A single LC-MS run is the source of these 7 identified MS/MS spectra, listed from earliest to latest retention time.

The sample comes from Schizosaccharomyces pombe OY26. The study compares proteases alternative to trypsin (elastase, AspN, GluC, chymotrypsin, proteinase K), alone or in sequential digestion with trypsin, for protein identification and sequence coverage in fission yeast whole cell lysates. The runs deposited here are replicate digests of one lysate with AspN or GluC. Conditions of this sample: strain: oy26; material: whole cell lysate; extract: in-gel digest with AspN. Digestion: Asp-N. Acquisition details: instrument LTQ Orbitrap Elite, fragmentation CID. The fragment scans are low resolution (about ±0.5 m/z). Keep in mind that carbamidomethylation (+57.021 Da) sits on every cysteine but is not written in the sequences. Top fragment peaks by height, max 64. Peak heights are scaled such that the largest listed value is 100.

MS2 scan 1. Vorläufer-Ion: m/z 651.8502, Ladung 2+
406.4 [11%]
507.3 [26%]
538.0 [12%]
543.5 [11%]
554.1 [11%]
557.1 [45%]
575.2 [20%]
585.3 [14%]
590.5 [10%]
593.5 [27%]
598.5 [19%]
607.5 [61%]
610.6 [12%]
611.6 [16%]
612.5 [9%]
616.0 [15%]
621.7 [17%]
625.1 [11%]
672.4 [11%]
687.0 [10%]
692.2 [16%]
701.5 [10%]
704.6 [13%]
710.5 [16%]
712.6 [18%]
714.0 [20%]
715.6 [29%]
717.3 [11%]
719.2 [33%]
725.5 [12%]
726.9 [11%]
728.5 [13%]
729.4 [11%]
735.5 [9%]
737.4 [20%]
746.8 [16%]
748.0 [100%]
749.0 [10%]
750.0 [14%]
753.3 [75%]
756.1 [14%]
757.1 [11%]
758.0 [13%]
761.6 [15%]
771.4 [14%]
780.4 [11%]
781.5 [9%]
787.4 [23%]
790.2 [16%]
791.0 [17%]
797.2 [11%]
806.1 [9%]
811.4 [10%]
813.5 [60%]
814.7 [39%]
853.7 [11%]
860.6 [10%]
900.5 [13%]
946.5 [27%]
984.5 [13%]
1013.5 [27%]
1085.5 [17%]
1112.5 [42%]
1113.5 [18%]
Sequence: DIKPPGYELVTA (firm)
Fragment matches:
406.4 [11%] = unassigned
507.3 [26%] = unassigned
538.0 [12%] = y10^2
543.5 [11%] = unassigned
554.1 [11%] = unassigned
557.1 [45%] = b10^2
575.2 [20%] = unassigned
585.3 [14%] = unassigned
590.5 [10%] = unassigned
593.5 [27%] = unassigned
598.5 [19%] = unassigned
607.5 [61%] = b11^2
610.6 [12%] = unassigned
611.6 [16%] = unassigned
612.5 [9%] = unassigned
616.0 [15%] = unassigned
621.7 [17%] = unassigned
625.1 [11%] = unassigned
672.4 [11%] = unassigned
687.0 [10%] = unassigned
692.2 [16%] = unassigned
701.5 [10%] = unassigned
704.6 [13%] = unassigned
710.5 [16%] = unassigned
712.6 [18%] = unassigned
714.0 [20%] = unassigned
715.6 [29%] = unassigned
717.3 [11%] = unassigned
719.2 [33%] = unassigned
725.5 [12%] = unassigned
726.9 [11%] = unassigned
728.5 [13%] = unassigned
729.4 [11%] = unassigned
735.5 [9%] = unassigned
737.4 [20%] = unassigned
746.8 [16%] = unassigned
748.0 [100%] = unassigned
749.0 [10%] = unassigned
750.0 [14%] = unassigned
753.3 [75%] = b7-H2O
756.1 [14%] = unassigned
757.1 [11%] = unassigned
758.0 [13%] = unassigned
761.6 [15%] = unassigned
771.4 [14%] = b7
780.4 [11%] = unassigned
781.5 [9%] = unassigned
787.4 [23%] = unassigned
790.2 [16%] = unassigned
791.0 [17%] = unassigned
797.2 [11%] = unassigned
806.1 [9%] = unassigned
811.4 [10%] = unassigned
813.5 [60%] = unassigned
814.7 [39%] = unassigned
853.7 [11%] = unassigned
860.6 [10%] = unassigned
900.5 [13%] = b8
946.5 [27%] = y9
984.5 [13%] = unassigned
1013.5 [27%] = b9
1085.5 [17%] = unassigned
1112.5 [42%] = b10
1113.5 [18%] = b10 M+1

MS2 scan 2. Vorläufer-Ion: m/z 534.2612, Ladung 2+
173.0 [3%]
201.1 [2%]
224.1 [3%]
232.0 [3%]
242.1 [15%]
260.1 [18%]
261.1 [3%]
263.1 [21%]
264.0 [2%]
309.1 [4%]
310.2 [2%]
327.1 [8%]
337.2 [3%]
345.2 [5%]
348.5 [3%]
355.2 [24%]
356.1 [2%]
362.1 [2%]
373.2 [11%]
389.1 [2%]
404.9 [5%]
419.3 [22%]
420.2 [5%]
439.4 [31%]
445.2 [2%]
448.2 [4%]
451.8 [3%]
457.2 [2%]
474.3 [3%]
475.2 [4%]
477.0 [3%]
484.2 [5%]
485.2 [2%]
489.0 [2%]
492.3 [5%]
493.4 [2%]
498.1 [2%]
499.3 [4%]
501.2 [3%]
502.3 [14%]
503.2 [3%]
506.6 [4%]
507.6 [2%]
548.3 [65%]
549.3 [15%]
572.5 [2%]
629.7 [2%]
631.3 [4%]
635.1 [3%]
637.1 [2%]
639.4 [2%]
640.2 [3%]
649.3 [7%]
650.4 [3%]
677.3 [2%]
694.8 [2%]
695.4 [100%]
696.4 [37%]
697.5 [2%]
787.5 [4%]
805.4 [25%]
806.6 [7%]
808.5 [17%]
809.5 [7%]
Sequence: DGSLFERPF (firm)
Fragment matches:
173.0 [3%] = b2
201.1 [2%] = unassigned
224.1 [3%] = unassigned
232.0 [3%] = a3
242.1 [15%] = b3-H2O
260.1 [18%] = b3
261.1 [3%] = unassigned
263.1 [21%] = y2
264.0 [2%] = unassigned
309.1 [4%] = unassigned
310.2 [2%] = unassigned
327.1 [8%] = unassigned
337.2 [3%] = unassigned
345.2 [5%] = a4
348.5 [3%] = unassigned
355.2 [24%] = b4-H2O
356.1 [2%] = b4-H2O M+1
362.1 [2%] = unassigned
373.2 [11%] = b4
389.1 [2%] = unassigned
404.9 [5%] = unassigned
419.3 [22%] = y3
420.2 [5%] = y3 M+1
439.4 [31%] = y7-H2O^2
445.2 [2%] = unassigned
448.2 [4%] = unassigned
451.8 [3%] = unassigned
457.2 [2%] = unassigned
474.3 [3%] = unassigned
475.2 [4%] = unassigned
477.0 [3%] = unassigned
484.2 [5%] = unassigned
485.2 [2%] = unassigned
489.0 [2%] = unassigned
492.3 [5%] = a5
493.4 [2%] = unassigned
498.1 [2%] = unassigned
499.3 [4%] = unassigned
501.2 [3%] = unassigned
502.3 [14%] = b5-H2O
503.2 [3%] = b5-H2O M+1
506.6 [4%] = unassigned
507.6 [2%] = unassigned
548.3 [65%] = y4
549.3 [15%] = y4 M+1
572.5 [2%] = unassigned
629.7 [2%] = unassigned
631.3 [4%] = b6-H2O
635.1 [3%] = unassigned
637.1 [2%] = unassigned
639.4 [2%] = unassigned
640.2 [3%] = unassigned
649.3 [7%] = b6
650.4 [3%] = b6 M+1
677.3 [2%] = y5-H2O
694.8 [2%] = unassigned
695.4 [100%] = y5
696.4 [37%] = y5 M+1
697.5 [2%] = unassigned
787.5 [4%] = b7-H2O
805.4 [25%] = b7
806.6 [7%] = unassigned
808.5 [17%] = y6
809.5 [7%] = y6 M+1

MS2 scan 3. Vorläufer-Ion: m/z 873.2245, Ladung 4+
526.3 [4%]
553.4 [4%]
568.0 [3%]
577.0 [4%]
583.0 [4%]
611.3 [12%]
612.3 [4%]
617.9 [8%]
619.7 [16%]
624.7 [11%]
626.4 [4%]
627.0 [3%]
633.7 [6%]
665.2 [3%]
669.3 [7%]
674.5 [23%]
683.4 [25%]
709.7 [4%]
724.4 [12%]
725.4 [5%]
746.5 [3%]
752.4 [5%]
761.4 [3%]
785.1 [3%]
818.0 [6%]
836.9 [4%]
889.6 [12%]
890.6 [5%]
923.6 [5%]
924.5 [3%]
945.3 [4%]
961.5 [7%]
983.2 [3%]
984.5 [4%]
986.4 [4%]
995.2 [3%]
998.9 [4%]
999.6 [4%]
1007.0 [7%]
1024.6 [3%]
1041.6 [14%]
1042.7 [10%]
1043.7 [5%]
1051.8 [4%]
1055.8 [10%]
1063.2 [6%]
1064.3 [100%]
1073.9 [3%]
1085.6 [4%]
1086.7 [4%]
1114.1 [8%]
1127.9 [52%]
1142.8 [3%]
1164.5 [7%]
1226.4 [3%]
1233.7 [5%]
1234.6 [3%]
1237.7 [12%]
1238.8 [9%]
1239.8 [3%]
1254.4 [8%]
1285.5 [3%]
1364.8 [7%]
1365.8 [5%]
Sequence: (+42.01)-STKLVDHVEITVPTGKTYIQPVGLFINNQHV (good)
Fragment matches:
526.3 [4%] = unassigned
553.4 [4%] = b5-H2O
568.0 [3%] = unassigned
577.0 [4%] = unassigned
583.0 [4%] = unassigned
611.3 [12%] = y5
612.3 [4%] = y5 M+1
617.9 [8%] = unassigned
619.7 [16%] = y11^2
624.7 [11%] = y16^3 or b11-H2O^2
626.4 [4%] = unassigned
627.0 [3%] = unassigned
633.7 [6%] = unassigned
665.2 [3%] = unassigned
669.3 [7%] = b6-NH3
674.5 [23%] = unassigned
683.4 [25%] = y12^2 or b12^2
709.7 [4%] = unassigned
724.4 [12%] = y6
725.4 [5%] = y6 M+1
746.5 [3%] = unassigned
752.4 [5%] = unassigned
761.4 [3%] = unassigned
785.1 [3%] = unassigned
818.0 [6%] = unassigned
836.9 [4%] = unassigned
889.6 [12%] = unassigned
890.6 [5%] = unassigned
923.6 [5%] = unassigned
924.5 [3%] = unassigned
945.3 [4%] = unassigned
961.5 [7%] = unassigned
983.2 [3%] = unassigned
984.5 [4%] = y8
986.4 [4%] = unassigned
995.2 [3%] = unassigned
998.9 [4%] = unassigned
999.6 [4%] = unassigned
1007.0 [7%] = unassigned
1024.6 [3%] = unassigned
1041.6 [14%] = y9
1042.7 [10%] = y9 M+1
1043.7 [5%] = unassigned
1051.8 [4%] = unassigned
1055.8 [10%] = unassigned
1063.2 [6%] = b19^2
1064.3 [100%] = unassigned
1073.9 [3%] = unassigned
1085.6 [4%] = unassigned
1086.7 [4%] = unassigned
1114.1 [8%] = unassigned
1127.9 [52%] = unassigned
1142.8 [3%] = unassigned
1164.5 [7%] = unassigned
1226.4 [3%] = unassigned
1233.7 [5%] = unassigned
1234.6 [3%] = unassigned
1237.7 [12%] = y11
1238.8 [9%] = y11 M+1
1239.8 [3%] = unassigned
1254.4 [8%] = unassigned
1285.5 [3%] = unassigned
1364.8 [7%] = b12
1365.8 [5%] = unassigned

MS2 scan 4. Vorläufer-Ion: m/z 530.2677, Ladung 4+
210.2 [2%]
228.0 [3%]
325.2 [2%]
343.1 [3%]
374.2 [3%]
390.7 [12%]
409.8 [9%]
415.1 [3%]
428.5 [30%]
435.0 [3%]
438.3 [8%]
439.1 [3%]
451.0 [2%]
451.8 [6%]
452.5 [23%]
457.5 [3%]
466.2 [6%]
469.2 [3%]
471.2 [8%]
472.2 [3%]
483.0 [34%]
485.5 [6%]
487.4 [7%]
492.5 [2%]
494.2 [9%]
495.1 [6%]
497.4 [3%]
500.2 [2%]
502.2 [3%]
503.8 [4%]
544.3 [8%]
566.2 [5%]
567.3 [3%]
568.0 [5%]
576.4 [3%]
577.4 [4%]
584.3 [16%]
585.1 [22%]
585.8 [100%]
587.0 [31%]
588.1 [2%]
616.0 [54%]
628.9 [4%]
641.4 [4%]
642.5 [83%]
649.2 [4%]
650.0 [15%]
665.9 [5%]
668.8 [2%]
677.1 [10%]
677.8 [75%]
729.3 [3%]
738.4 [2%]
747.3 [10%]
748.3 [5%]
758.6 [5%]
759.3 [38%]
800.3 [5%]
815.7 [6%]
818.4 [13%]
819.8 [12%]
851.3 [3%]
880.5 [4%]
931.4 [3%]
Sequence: DGTSGALYAIFFHGFAKGMK (firm)
Fragment matches:
210.2 [2%] = unassigned
228.0 [3%] = unassigned
325.2 [2%] = unassigned
343.1 [3%] = b4-H2O
374.2 [3%] = unassigned
390.7 [12%] = y10^3
409.8 [9%] = unassigned
415.1 [3%] = unassigned
428.5 [30%] = y11^3
435.0 [3%] = unassigned
438.3 [8%] = y8^2
439.1 [3%] = unassigned
451.0 [2%] = unassigned
451.8 [6%] = unassigned
452.5 [23%] = unassigned
457.5 [3%] = unassigned
466.2 [6%] = unassigned
469.2 [3%] = unassigned
471.2 [8%] = b6-H2O
472.2 [3%] = b6-H2O M+1
483.0 [34%] = unassigned
485.5 [6%] = unassigned
487.4 [7%] = unassigned
492.5 [2%] = unassigned
494.2 [9%] = unassigned
495.1 [6%] = unassigned
497.4 [3%] = unassigned
500.2 [2%] = unassigned
502.2 [3%] = unassigned
503.8 [4%] = unassigned
544.3 [8%] = unassigned
566.2 [5%] = unassigned
567.3 [3%] = unassigned
568.0 [5%] = unassigned
576.4 [3%] = unassigned
577.4 [4%] = unassigned
584.3 [16%] = b7-H2O
585.1 [22%] = unassigned
585.8 [100%] = y10^2
587.0 [31%] = unassigned
588.1 [2%] = unassigned
616.0 [54%] = y17^3
628.9 [4%] = unassigned
641.4 [4%] = unassigned
642.5 [83%] = unassigned
649.2 [4%] = unassigned
650.0 [15%] = unassigned
665.9 [5%] = unassigned
668.8 [2%] = unassigned
677.1 [10%] = unassigned
677.8 [75%] = y12^2
729.3 [3%] = unassigned
738.4 [2%] = y7
747.3 [10%] = b8-H2O
748.3 [5%] = b8-H2O M+1
758.6 [5%] = unassigned
759.3 [38%] = y13^2
800.3 [5%] = unassigned
815.7 [6%] = y14^2
818.4 [13%] = b9-H2O
819.8 [12%] = unassigned
851.3 [3%] = unassigned
880.5 [4%] = unassigned
931.4 [3%] = unassigned

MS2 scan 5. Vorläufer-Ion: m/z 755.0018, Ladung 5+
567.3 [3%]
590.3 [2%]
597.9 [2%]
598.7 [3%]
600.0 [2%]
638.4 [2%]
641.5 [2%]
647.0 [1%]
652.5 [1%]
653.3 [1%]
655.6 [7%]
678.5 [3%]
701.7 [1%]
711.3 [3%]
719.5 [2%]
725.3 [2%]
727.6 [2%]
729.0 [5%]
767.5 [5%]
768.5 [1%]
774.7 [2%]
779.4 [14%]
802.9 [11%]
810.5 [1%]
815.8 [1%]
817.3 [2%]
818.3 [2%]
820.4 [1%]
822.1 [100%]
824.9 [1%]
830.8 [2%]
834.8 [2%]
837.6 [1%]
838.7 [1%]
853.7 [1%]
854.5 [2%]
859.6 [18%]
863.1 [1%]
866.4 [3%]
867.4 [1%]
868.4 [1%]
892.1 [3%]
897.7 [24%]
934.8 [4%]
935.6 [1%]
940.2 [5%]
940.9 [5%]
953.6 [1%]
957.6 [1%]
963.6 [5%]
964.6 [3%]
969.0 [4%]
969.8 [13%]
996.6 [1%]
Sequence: DPKILAEVSENLGAAMVGRSVSSLEEKEKLATRGW (good)
Fragment matches:
567.3 [3%] = b5
590.3 [2%] = unassigned
597.9 [2%] = unassigned
598.7 [3%] = unassigned
600.0 [2%] = unassigned
638.4 [2%] = b6
641.5 [2%] = unassigned
647.0 [1%] = unassigned
652.5 [1%] = unassigned
653.3 [1%] = unassigned
655.6 [7%] = unassigned
678.5 [3%] = unassigned
701.7 [1%] = unassigned
711.3 [3%] = unassigned
719.5 [2%] = unassigned
725.3 [2%] = unassigned
727.6 [2%] = unassigned
729.0 [5%] = unassigned
767.5 [5%] = b7
768.5 [1%] = b7 M+1
774.7 [2%] = unassigned
779.4 [14%] = unassigned
802.9 [11%] = y22^3
810.5 [1%] = unassigned
815.8 [1%] = unassigned
817.3 [2%] = unassigned
818.3 [2%] = unassigned
820.4 [1%] = unassigned
822.1 [100%] = unassigned
824.9 [1%] = unassigned
830.8 [2%] = unassigned
834.8 [2%] = unassigned
837.6 [1%] = unassigned
838.7 [1%] = unassigned
853.7 [1%] = unassigned
854.5 [2%] = unassigned
859.6 [18%] = unassigned
863.1 [1%] = unassigned
866.4 [3%] = b8
867.4 [1%] = b8 M+1
868.4 [1%] = unassigned
892.1 [3%] = unassigned
897.7 [24%] = unassigned
934.8 [4%] = unassigned
935.6 [1%] = unassigned
940.2 [5%] = unassigned
940.9 [5%] = unassigned
953.6 [1%] = unassigned
957.6 [1%] = unassigned
963.6 [5%] = unassigned
964.6 [3%] = unassigned
969.0 [4%] = unassigned
969.8 [13%] = unassigned
996.6 [1%] = unassigned

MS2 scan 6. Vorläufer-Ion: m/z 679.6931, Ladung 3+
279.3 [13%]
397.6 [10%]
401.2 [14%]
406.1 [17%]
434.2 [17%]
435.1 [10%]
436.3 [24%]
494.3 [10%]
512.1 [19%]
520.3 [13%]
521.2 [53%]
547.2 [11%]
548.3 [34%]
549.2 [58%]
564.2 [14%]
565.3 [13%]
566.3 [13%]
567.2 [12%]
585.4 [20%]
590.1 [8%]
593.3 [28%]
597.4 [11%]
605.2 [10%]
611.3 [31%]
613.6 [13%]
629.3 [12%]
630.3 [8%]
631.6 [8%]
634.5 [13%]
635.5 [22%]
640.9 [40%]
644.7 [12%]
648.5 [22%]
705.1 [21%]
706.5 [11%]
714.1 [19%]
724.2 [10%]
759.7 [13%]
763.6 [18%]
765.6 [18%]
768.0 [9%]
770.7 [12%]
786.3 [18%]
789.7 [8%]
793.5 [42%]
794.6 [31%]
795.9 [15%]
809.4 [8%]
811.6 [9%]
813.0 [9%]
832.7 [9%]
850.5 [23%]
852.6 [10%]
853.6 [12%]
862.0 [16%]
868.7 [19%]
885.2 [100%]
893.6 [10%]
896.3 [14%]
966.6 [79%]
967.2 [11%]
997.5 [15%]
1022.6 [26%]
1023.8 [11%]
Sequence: DLPRALQVEFGSIVKDYS (firm)
Fragment matches:
279.3 [13%] = unassigned
397.6 [10%] = unassigned
401.2 [14%] = unassigned
406.1 [17%] = unassigned
434.2 [17%] = unassigned
435.1 [10%] = unassigned
436.3 [24%] = unassigned
494.3 [10%] = y4-H2O
512.1 [19%] = y4 or b9^2
520.3 [13%] = unassigned
521.2 [53%] = unassigned
547.2 [11%] = unassigned
548.3 [34%] = unassigned
549.2 [58%] = unassigned
564.2 [14%] = unassigned
565.3 [13%] = unassigned
566.3 [13%] = unassigned
567.2 [12%] = unassigned
585.4 [20%] = b10^2
590.1 [8%] = unassigned
593.3 [28%] = y5-H2O
597.4 [11%] = unassigned
605.2 [10%] = unassigned
611.3 [31%] = y5
613.6 [13%] = unassigned
629.3 [12%] = unassigned
630.3 [8%] = unassigned
631.6 [8%] = unassigned
634.5 [13%] = unassigned
635.5 [22%] = unassigned
640.9 [40%] = unassigned
644.7 [12%] = unassigned
648.5 [22%] = b12-H2O^2 or b6-H2O
705.1 [21%] = unassigned
706.5 [11%] = unassigned
714.1 [19%] = b13^2
724.2 [10%] = unassigned
759.7 [13%] = unassigned
763.6 [18%] = b14^2
765.6 [18%] = unassigned
768.0 [9%] = unassigned
770.7 [12%] = unassigned
786.3 [18%] = unassigned
789.7 [8%] = unassigned
793.5 [42%] = y7-H2O
794.6 [31%] = unassigned
795.9 [15%] = unassigned
809.4 [8%] = unassigned
811.6 [9%] = y7
813.0 [9%] = unassigned
832.7 [9%] = unassigned
850.5 [23%] = y8-H2O
852.6 [10%] = unassigned
853.6 [12%] = unassigned
862.0 [16%] = unassigned
868.7 [19%] = unassigned
885.2 [100%] = b16^2
893.6 [10%] = b8
896.3 [14%] = unassigned
966.6 [79%] = b17^2
967.2 [11%] = unassigned
997.5 [15%] = unassigned
1022.6 [26%] = b9
1023.8 [11%] = unassigned

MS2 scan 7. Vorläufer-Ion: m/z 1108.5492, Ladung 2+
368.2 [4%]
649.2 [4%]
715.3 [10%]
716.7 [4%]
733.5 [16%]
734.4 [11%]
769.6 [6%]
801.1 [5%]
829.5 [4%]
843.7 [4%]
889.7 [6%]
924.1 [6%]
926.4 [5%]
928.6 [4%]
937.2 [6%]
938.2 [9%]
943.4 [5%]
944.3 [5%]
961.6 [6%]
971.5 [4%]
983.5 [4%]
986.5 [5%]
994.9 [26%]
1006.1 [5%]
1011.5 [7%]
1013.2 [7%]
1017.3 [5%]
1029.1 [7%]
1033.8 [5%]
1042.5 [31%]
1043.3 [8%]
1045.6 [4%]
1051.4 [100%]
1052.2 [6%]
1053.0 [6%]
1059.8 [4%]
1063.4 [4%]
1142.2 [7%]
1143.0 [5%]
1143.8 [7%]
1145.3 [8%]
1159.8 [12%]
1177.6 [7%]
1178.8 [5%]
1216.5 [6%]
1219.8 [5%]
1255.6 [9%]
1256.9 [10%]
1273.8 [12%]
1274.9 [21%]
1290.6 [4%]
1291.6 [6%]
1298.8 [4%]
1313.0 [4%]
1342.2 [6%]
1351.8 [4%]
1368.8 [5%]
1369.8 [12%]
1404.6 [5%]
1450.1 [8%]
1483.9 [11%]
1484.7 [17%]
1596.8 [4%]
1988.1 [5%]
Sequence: DLCQSEPIYANLNGGLELLP (good)
Fragment matches:
368.2 [4%] = unassigned
649.2 [4%] = unassigned
715.3 [10%] = b6-H2O
716.7 [4%] = unassigned
733.5 [16%] = b6
734.4 [11%] = unassigned
769.6 [6%] = unassigned
801.1 [5%] = unassigned
829.5 [4%] = unassigned
843.7 [4%] = unassigned
889.7 [6%] = unassigned
924.1 [6%] = unassigned
926.4 [5%] = b8-NH3
928.6 [4%] = unassigned
937.2 [6%] = unassigned
938.2 [9%] = unassigned
943.4 [5%] = b8
944.3 [5%] = unassigned
961.6 [6%] = unassigned
971.5 [4%] = unassigned
983.5 [4%] = unassigned
986.5 [5%] = unassigned
994.9 [26%] = unassigned
1006.1 [5%] = unassigned
1011.5 [7%] = unassigned
1013.2 [7%] = unassigned
1017.3 [5%] = unassigned
1029.1 [7%] = unassigned
1033.8 [5%] = unassigned
1042.5 [31%] = unassigned
1043.3 [8%] = unassigned
1045.6 [4%] = unassigned
1051.4 [100%] = unassigned
1052.2 [6%] = unassigned
1053.0 [6%] = unassigned
1059.8 [4%] = unassigned
1063.4 [4%] = unassigned
1142.2 [7%] = unassigned
1143.0 [5%] = unassigned
1143.8 [7%] = unassigned
1145.3 [8%] = unassigned
1159.8 [12%] = unassigned
1177.6 [7%] = b10
1178.8 [5%] = b10 M+1
1216.5 [6%] = unassigned
1219.8 [5%] = unassigned
1255.6 [9%] = y12-H2O
1256.9 [10%] = y12-NH3
1273.8 [12%] = y12
1274.9 [21%] = unassigned
1290.6 [4%] = unassigned
1291.6 [6%] = b11
1298.8 [4%] = unassigned
1313.0 [4%] = unassigned
1342.2 [6%] = unassigned
1351.8 [4%] = unassigned
1368.8 [5%] = y13-H2O
1369.8 [12%] = y13-NH3
1404.6 [5%] = b12
1450.1 [8%] = unassigned
1483.9 [11%] = y14
1484.7 [17%] = unassigned
1596.8 [4%] = unassigned
1988.1 [5%] = unassigned